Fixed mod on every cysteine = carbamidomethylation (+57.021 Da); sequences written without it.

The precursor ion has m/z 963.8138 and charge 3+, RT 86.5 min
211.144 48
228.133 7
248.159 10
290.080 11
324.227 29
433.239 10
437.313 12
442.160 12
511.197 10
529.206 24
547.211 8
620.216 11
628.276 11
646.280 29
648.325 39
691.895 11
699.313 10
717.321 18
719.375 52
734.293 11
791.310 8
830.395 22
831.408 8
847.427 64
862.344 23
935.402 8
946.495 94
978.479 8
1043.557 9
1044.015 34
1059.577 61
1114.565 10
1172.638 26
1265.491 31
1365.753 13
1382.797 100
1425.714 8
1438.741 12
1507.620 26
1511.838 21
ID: ECVSAVAGCMAELEPLLLVQANTNATK
ID confidence: 0.99
Modified residues: only the fixed ones
Formula: C121H205N33O42S3
Precursor mass error: +3.9 ppm
Share of listed intensity explained: 79%
Bond coverage: 14 of 26
Protein: Protein CIP2A (A0A7M7GB22)
Residues: 513-539
Protein's organism: Nasonia vitripennis
Marked peaks: y2 248.159, y4 433.239, y6 648.325, y7 719.375, y8 847.427, y9 946.495, y10 1059.577, y13 1382.797, y13^2 691.895, y14 1511.838, b2 290.080, b5 547.211, b6 646.280, b7 717.321, b12 1265.491, b14 1507.620, y8-17 830.395, y13-17 1365.753, b5-18 529.206, b6-18 628.276, b7-18 699.313, internal-PL 211.144, internal-VQ 228.133, internal-PLL 324.227, internal-PLLL 437.313

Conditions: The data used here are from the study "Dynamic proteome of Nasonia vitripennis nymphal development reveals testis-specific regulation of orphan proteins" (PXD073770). The sample was prepared from Nasonia vitripennis. Enzymatic digestion was performed using trypsin. Spectra were acquired on Q Exactive HF.